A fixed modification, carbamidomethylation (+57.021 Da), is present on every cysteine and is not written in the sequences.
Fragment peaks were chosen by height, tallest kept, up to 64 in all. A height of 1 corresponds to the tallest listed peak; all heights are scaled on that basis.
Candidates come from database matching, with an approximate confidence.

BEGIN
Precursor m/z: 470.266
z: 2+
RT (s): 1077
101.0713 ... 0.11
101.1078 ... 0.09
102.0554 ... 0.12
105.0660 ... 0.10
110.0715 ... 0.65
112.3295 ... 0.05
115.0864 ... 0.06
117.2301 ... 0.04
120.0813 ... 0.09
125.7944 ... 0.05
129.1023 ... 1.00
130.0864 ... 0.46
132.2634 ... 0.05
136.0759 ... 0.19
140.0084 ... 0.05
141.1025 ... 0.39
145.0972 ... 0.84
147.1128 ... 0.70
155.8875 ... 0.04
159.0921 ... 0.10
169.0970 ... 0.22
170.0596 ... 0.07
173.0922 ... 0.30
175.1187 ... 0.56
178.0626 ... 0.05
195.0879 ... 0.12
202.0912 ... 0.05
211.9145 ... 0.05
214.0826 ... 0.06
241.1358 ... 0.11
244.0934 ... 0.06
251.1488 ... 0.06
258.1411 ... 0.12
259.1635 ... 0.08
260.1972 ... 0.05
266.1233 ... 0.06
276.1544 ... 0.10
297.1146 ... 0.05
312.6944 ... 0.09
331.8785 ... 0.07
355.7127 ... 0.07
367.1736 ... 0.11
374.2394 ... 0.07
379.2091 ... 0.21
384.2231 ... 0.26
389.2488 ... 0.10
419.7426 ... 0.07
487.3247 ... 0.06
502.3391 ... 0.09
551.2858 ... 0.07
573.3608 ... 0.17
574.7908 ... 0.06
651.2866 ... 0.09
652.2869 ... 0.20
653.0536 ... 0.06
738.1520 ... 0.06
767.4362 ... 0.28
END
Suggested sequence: TAGHLAIEK (99%)
PTMs: none
Molecular formula: C41H70N12O13
Bonds covered: 7 of 8
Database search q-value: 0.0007
Taxon: Oryza sativa
Annotation: y(1) = 147.1128; y(2) = 276.1544; y(5) = 573.3608; y(6)^2 = 355.7127; y(7) = 767.4362; y(7)^2 = 384.2231; y(8)^2 = 419.7426; b(2) = 173.0922; b(4) = 367.1736; b(6) = 551.2858; y(1)-H2O = 129.1023; y(1)-NH3 = 130.0864; y(2)-H2O = 258.1411; a(2) = 145.0972; internal-GH = 195.0879; internal-HL = 251.1488; internal-AGH = 266.1233; internal-AGHL = 379.2091; Imm-K = 101.1078; Imm-E = 102.0554; Imm-H = 110.0715

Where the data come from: Taxonomy: Oryza sativa. Conditions of this sample: material: etiolated seedlings; treatment: ethylene; dose: 10 μL/L; time: 8 h ethylene, 2-day-old seedlings; extract: GFP-Trap immunoprecipitation. Enzyme: trypsin. Mass spectrometer used: Q Exactive.